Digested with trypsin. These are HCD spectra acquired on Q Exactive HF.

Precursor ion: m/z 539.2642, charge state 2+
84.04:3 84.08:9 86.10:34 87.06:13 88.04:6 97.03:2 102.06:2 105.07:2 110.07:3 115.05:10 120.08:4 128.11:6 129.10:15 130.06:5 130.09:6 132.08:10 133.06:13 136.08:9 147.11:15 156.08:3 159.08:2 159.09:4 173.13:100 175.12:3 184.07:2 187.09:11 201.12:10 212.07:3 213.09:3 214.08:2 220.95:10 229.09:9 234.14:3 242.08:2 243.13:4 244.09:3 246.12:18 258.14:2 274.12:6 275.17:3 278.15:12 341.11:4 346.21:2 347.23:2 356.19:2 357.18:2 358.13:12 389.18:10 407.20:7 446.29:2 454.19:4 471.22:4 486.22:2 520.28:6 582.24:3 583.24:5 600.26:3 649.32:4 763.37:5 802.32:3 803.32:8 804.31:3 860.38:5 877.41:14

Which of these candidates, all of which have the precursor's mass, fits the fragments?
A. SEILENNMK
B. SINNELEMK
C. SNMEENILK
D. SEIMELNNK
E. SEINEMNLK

Final answer: B, SINNELEMK. For the b and y ions, the match counts are 2 for A, 8 for B, 1 for C, 1 for D and 1 for E.

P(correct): 99%
Ions assigned: a(2) = 173.13, immonium L/I = 86.10, y(1)-H2O = 129.10, y(1) = 147.11, y(7) = 877.41, immonium N = 87.06, y(2) = 278.15, internal-NNE = 358.13, b(2) = 201.12, y(3)-H2O = 389.18, internal-NN = 229.09, immonium K-NH3 = 84.08, y(3) = 407.20, y(1)-NH3 = 130.09, y(4) = 520.28, y(7)-NH3 = 860.38, y(6) = 763.37, internal-INNE = 471.22, y(5) = 649.32, internal-EL = 243.13, internal-NE = 244.09, immonium E-H2O = 84.04, internal-NEL = 357.18, internal-NELE = 486.22, immonium E = 102.06